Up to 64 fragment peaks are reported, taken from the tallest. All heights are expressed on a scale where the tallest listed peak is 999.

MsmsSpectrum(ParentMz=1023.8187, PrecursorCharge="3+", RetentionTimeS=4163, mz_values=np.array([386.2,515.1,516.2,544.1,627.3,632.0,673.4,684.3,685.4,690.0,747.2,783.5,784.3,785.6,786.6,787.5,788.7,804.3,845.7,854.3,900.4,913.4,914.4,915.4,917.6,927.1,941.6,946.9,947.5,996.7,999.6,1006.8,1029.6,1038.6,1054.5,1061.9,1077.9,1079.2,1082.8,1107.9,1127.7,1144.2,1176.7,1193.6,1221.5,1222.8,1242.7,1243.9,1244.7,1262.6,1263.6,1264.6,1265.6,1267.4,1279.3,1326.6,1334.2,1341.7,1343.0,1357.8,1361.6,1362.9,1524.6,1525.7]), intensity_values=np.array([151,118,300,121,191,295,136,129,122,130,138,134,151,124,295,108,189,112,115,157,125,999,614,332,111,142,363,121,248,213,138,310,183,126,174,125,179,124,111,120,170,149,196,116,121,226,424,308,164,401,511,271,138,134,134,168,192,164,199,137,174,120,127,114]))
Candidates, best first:
  TFHQLGVYGCTALTCIVSFDPANDFGHR	90%
Molecular formula: C137H201N37O40S2; Matched intensity: 34%; Bonds covered: 11 of 27; Taxon: Cutibacterium granulosum; Residues whose order the peaks leave open: T1-F2, Q4-L5, Y8-T14, C15-I16, S18-D20, A22-D24, F25-R28
Annotated peaks: y(4) = 516.2; y(8) = 913.4; y(11) = 1262.6; y(11)^2 = 632.0; y(12) = 1361.6; y(21)^2 = 1144.2; y(22)^2 = 1193.6; y(26)^3 = 941.6; b(3) = 386.2; b(5) = 627.3; b(6) = 684.3; b(7) = 783.5; b(14)^2 = 747.2; b(20)^2 = 1079.2; b(21)^2 = 1127.7; y(8) isotope = 914.4

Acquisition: The sample material stems from Cutibacterium granulosum DSM 20700. Proteins were digested with trypsin. The fragmentation method was CID, and the measurements were made on Orbitrap Fusion Lumos. Low-resolution MS/MS; allow 0.5 m/z on fragment masses.